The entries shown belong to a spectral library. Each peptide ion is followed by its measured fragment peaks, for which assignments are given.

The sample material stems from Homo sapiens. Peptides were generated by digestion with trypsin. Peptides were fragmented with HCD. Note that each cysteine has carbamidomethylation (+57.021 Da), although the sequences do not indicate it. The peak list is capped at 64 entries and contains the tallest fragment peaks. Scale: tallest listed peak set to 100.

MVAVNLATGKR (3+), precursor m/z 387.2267
104.053 / 51 Imm-M
110.072 / 20
120.081 / 23
129.103 / 18
132.081 / 4
133.128 / 58
134.112 / 3
137.116 / 3
143.118 / 48 int(VA-CO)
151.138 / 12
157.134 / 4 int(LA-CO)
158.100 / 45
171.113 / 33 int(VA)
175.119 / 18 y1
177.102 / 12
181.140 / 6
185.128 / 4 int(LA)
185.166 / 13
195.113 / 4
197.129 / 4
200.140 / 13 int(NL-CO)
203.122 / 100 a2
214.119 / 12 int(VN)
228.135 / 6 int(NL)
231.117 / 14 b2
233.166 / 5
246.651 / 4
251.151 / 3
276.170 / 3
280.196 / 5
285.155 / 22 int(AVN)
295.177 / 20
298.207 / 12
299.172 / 4 int(NLA)
308.664 / 3
349.228 / 4
355.235 / 3
360.235 / 6 y3
378.751 / 4
380.227 / 12 y7(2+)
384.726 / 19
398.241 / 4 int(AVNL)
429.763 / 15 y8(2+)
446.282 / 17
457.765 / 3
461.285 / 55 y4
465.280 / 21 y9(2+)
478.306 / 4
494.328 / 15
514.322 / 3
515.318 / 3
532.321 / 55 y5
563.262 / 6
589.348 / 4
608.419 / 5
619.089 / 3
641.401 / 6
645.405 / 26 y6
671.390 / 4
742.425 / 11 y7-NH3
759.448 / 62 y7
768.446 / 4
778.369 / 3
858.511 / 6 y8
Match confidence: 99%

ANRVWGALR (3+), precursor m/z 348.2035
120.082 / 32
122.072 / 3
129.067 / 2 int(GA)
129.103 / 11
130.066 / 16
131.707 / 2
132.082 / 5
141.067 / 3
156.115 / 2
158.094 / 5 a2
159.093 / 52 Imm-W
169.062 / 2 b2-NH3
170.061 / 15
175.120 / 44 y1
187.087 / 5
200.696 / 2
207.135 / 6
233.022 / 2
234.640 / 3
244.077 / 2
246.468 / 3
254.127 / 13
265.387 / 2
271.153 / 5 int(NR)
271.178 / 11 y2-NH3
288.205 / 17 y2
290.989 / 11
291.663 / 15
293.162 / 5 y5-NH3(2+)
300.176 / 17
306.965 / 29
314.197 / 3 a3
325.164 / 11 b3-NH3
325.198 / 4
342.190 / 46 b3
342.228 / 12
351.729 / 3
359.242 / 7 y3
396.237 / 5
399.237 / 4 y4-NH3
413.266 / 16 a4
416.264 / 100 y4
421.191 / 4
429.263 / 7 y7(2+)
441.259 / 22 b4
457.771 / 3
477.768 / 4 y8-NH3(2+)
486.284 / 57 y8(2+)
507.395 / 3
556.303 / 5 int(NRVW)
558.569 / 3
558.660 / 3
602.344 / 35 y5
667.498 / 4
684.365 / 5 b6
697.299 / 11
807.466 / 4
1022.246 / 3
Match confidence: 99%

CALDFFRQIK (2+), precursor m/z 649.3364
101.070 / 3 Imm-Q
102.054 / 5
110.059 / 4
110.070 / 8
113.070 / 7
120.081 / 19 Imm-F
129.102 / 15 y1-H2O
130.086 / 21 y1-NH3
133.043 / 24 a1
136.075 / 11
141.065 / 10
143.117 / 4
147.113 / 33 y1
187.053 / 7
201.124 / 7
204.080 / 100 a2
232.075 / 99 b2
234.144 / 5
247.236 / 3
260.194 / 4 y2
261.124 / 3
311.774 / 3
317.164 / 5 a3
335.192 / 7
345.159 / 17 b3
366.620 / 3
419.752 / 7 y6(2+)
460.185 / 18 b4
505.750 / 6
519.747 / 12 b8(2+)
533.808 / 16 y8(2+)
544.357 / 8 y4
550.265 / 5
569.320 / 11 y9(2+)
616.818 / 3
617.348 / 10
631.300 / 4
631.393 / 3
640.333 / 12 prec-H2O(2+)
640.827 / 29 prec-NH3(2+)
672.370 / 3
674.392 / 6 y5-NH3
676.278 / 4
691.432 / 20 y5
694.331 / 5
770.398 / 3
778.760 / 4
790.046 / 3
807.409 / 8
821.464 / 6 y6-NH3
838.495 / 35 y6
879.470 / 5
893.399 / 5 b7-NH3
910.424 / 8 b7
930.979 / 3
936.508 / 11
950.020 / 4
953.520 / 71 y7
1038.472 / 18 b8
1066.603 / 68 y8
1123.580 / 8
1137.644 / 17 y9
1151.558 / 11 b9
1152.579 / 7
Match confidence: 99%